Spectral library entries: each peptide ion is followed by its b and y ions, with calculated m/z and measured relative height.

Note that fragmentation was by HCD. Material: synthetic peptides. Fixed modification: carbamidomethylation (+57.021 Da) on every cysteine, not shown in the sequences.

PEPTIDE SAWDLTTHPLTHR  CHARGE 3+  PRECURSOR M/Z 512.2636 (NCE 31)
159.076: 340 <b2>
175.119: 140 <y1>
312.185: 190 <y5++>
345.156: 40 <b3>
380.714: 180 <y6++>
413.226: 110 <y3>
431.238: 90 <y7++>
460.183: 40 <b4>
481.762: 290 <y8++>
526.310: 60 <y4>
538.304: 470 <y9++>
573.267: 20 <b5>
595.817: 909 <y10++>
612.306: 10 <b11++>
623.362: 999 <y5>
680.836: 110 <b12++>
688.857: 759 <y11++>
724.376: 40 <y12++>
760.421: 210 <y6>
861.469: 150 <y7>
962.517: 90 <y8>
1075.601: 20 <y9>
1190.628: 20 <y10>

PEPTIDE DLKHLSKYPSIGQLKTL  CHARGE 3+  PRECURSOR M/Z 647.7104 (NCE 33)
132.102: 541 <y1>
229.118: 193 <b2>
233.150: 999 <y2>
357.213: 96 <b3>
361.245: 373 <y3>
411.745: 193 <b7++>
474.329: 84 <y4>
478.792: 409 <y9++>
493.277: 433 <b8++>
494.272: 265 <b4>
541.803: 120 <b9++>
560.324: 96 <y10++>
585.319: 96 <b10++>
607.356: 349 <b5>
641.861: 96 <b11++>
659.409: 301 <y6>
667.888: 48 <y12++>
670.372: 48 <b12++>
694.388: 180 <b6>
724.430: 229 <y13++>
734.401: 180 <b13++>
772.493: 108 <y7>
790.943: 132 <b14++>
792.959: 144 <y14++>
822.483: 108 <b7>
859.525: 144 <y8>
956.578: 349 <y9>
985.547: 180 <b8>
1119.641: 60 <y10>

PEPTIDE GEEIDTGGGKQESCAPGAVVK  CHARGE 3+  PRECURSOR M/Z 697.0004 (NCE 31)
147.113: 360 <y1>
173.128: 60 <y3++>
187.071: 999 <b2>
246.181: 330 <y2>
285.684: 90 <y6++>
316.114: 609 <b3>
345.250: 100 <y3>
473.308: 60 <y5>
570.361: 679 <y6>
637.332: 60 <y12++>
641.398: 140 <y7>
665.843: 230 <y13++>
694.354: 130 <y14++>
722.864: 270 <y15++>
773.388: 370 <y16++>
801.429: 90 <y8>
830.902: 809 <y17++>
887.444: 270 <y18++>
888.461: 310 <y9>
944.432: 50 <b10>
951.965: 120 <y19++>
1017.503: 120 <y10>
1145.562: 70 <y11>

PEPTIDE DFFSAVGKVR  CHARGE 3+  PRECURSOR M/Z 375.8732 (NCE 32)
175.119: 220 <y1>
230.156: 60 <y4++>
263.103: 70 <b2>
274.187: 90 <y2>
279.690: 240 <y5++>
315.208: 160 <y6++>
358.724: 310 <y7++>
402.282: 70 <y3>
432.259: 170 <y8++>
459.304: 999 <y4>
558.372: 539 <y5>
629.409: 450 <y6>
716.441: 460 <y7>

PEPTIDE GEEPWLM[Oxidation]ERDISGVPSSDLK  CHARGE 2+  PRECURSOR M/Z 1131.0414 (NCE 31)
147.113: 100 <y1>
187.071: 40 <b2>
260.197: 320 <y2>
316.114: 20 <b3>
375.224: 70 <y3>
413.167: 20 <b4>
462.256: 70 <y4>
549.288: 30 <y5>
599.246: 10 <b5>
646.341: 999 <y6>
712.330: 40 <b6>
745.409: 30 <y7>
758.840: 10 <b13++>
802.430: 80 <y8>
808.375: 20 <b14++>
889.463: 60 <y9>
973.488: 180 <y17++>
1002.547: 40 <y10>
1038.009: 50 <y18++>
1057.989: 30 <b19++>
1117.573: 20 <y11>
1259.536: 30 <b10>
1273.675: 40 <y12>
1372.620: 20 <b11>
1402.717: 30 <y13>
1459.652: 20 <b12>
1516.674: 30 <b13>
1549.753: 20 <y14>
1615.742: 270 <b14>